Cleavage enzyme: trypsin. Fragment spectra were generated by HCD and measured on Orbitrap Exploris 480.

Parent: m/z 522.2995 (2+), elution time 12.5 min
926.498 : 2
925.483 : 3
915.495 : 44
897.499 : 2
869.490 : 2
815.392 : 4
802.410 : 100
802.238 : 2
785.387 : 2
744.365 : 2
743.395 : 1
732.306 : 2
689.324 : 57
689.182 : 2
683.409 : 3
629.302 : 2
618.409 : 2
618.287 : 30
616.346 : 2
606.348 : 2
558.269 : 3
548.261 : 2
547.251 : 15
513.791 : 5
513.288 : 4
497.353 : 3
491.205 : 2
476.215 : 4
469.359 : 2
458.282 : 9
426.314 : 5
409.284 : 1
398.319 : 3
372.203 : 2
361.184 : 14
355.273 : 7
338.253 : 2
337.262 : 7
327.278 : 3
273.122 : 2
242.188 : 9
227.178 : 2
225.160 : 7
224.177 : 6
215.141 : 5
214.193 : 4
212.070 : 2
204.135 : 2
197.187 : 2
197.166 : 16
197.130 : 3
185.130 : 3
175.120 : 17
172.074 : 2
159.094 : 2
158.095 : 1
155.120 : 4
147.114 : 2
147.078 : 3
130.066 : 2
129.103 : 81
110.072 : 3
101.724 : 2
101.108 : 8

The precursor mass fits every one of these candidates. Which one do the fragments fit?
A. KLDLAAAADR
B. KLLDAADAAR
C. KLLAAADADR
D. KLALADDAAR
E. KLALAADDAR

Answer: C

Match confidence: almost certain
Explained peaks: a1 at 101.108 | y1-17 at 158.095 | y1 at 175.120 | int LA at 185.130 | a2 at 214.193 | b2-18 at 224.177 | b2-17 at 225.160 | int LL at 227.178 | b2 at 242.188 | y2-17 at 273.122 | a3 at 327.278 | b3-18 at 337.262 | b3 at 355.273 | y3 at 361.184 | b4-17 at 409.284 | b4 at 426.314 | y4 at 476.215 | b5 at 497.353 | p-18^2 at 513.288 | p-17^2 at 513.791 | y5 at 547.251 | y6 at 618.287 | b7 at 683.409 | y7 at 689.324 | y8-17 at 785.387 | y8 at 802.410 | y9 at 915.495